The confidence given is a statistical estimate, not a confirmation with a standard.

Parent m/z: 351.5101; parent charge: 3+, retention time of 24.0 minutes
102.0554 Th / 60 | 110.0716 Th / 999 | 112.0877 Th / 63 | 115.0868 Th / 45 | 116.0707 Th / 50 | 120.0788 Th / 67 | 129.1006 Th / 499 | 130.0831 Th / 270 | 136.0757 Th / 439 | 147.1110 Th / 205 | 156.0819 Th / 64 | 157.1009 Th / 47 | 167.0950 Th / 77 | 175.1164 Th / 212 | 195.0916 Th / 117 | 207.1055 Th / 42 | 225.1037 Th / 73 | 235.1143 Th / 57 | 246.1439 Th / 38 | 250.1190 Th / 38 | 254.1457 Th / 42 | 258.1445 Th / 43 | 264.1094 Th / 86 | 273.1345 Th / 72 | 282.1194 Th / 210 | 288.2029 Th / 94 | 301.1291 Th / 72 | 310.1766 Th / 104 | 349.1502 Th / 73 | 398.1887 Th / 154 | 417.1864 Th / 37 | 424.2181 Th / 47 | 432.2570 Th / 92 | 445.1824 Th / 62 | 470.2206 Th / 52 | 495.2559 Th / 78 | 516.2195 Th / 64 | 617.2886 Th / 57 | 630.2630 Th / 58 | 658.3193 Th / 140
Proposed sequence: ISGHYANYK
How sure: 0.99
Theoretical neutral mass: 1051.5087 Da
Error: -0.2 ppm
Backbone bonds with an ion: 7 of 8
Protein: Threonine--tRNA ligase (thrS, A8FK07)
Position in protein: 272-280
Organism: Campylobacter jejuni
Order not fixed by the main ion series: S2-G3
Annotation: [(110.0716, "immonium H"), (129.1006, "y1-H2O"), (136.0757, "immonium Y"), (147.1110, "y1"), (258.1445, "b3"), (264.1094, "internal SGH-H2O"), (273.1345, "internal HY-CO"), (282.1194, "internal SGH"), (301.1291, "internal HY"), (310.1766, "y2"), (349.1502, "internal YAN"), (398.1887, "y6 2+"), (424.2181, "y3"), (445.1824, "internal SGHY"), (470.2206, "y8 2+"), (495.2559, "y4"), (658.3193, "y5")]

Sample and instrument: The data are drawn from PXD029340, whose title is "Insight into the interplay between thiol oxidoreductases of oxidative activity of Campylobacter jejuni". Organism(s): Campylobacter jejuni subsp. jejuni 81116. The sample: strain: 81116; genome: CP000814; material: cells; extract: periplasmic proteins (osmotic shock, TCA precipitation); medium: BHI with 5% fetal bovine serum; time: 16-18 h; setting: microaerobic, 37 °C. Proteolytic enzyme: trypsin. Spectra were acquired on Q Exactive.